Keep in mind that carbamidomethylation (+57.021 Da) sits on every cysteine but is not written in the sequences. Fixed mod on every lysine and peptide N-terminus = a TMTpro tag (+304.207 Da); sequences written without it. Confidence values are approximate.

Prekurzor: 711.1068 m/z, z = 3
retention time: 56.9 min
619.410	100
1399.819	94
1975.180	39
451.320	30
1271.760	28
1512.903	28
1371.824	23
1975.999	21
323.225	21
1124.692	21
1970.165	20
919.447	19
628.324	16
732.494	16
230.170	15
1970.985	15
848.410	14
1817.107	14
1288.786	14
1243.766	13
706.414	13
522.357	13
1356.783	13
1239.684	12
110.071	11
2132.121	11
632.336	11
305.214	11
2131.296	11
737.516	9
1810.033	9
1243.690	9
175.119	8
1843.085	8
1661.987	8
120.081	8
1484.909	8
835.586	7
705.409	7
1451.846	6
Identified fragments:
- 120.081: Imm-F
- 305.214: tag ion
- 451.320: y1
- 522.357: y2
- 619.410: y3
- 732.494: y4
- 737.516: b1
- 1124.692: b5
- 1243.766: a6
- 1271.760: b6
- 1371.824: a7
- 1399.819: b7
- 1484.909: a8
- 1512.903: b8
- 2131.296: precursor
Best hit: KVNSSFQLPAK
How sure: 99%
Modified residues: only the fixed ones
Backbone bonds with an ion: 7 of 10
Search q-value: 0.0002
Protein: Phosphatidylinositol 4,5-bisphosphate 5-phosphatase A (Inpp5j, Q9JMC1)

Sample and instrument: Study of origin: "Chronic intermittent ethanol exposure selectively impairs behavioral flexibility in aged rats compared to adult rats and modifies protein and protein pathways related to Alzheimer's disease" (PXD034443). Sample species: Rattus norvegicus. Sample conditions: material: hippocampus; time: young adult (8 weeks old at start); tmt mix: ethanol gavage and water gavage rats; fraction: 21. Proteins were digested with trypsin. Source instrument: Q Exactive HF.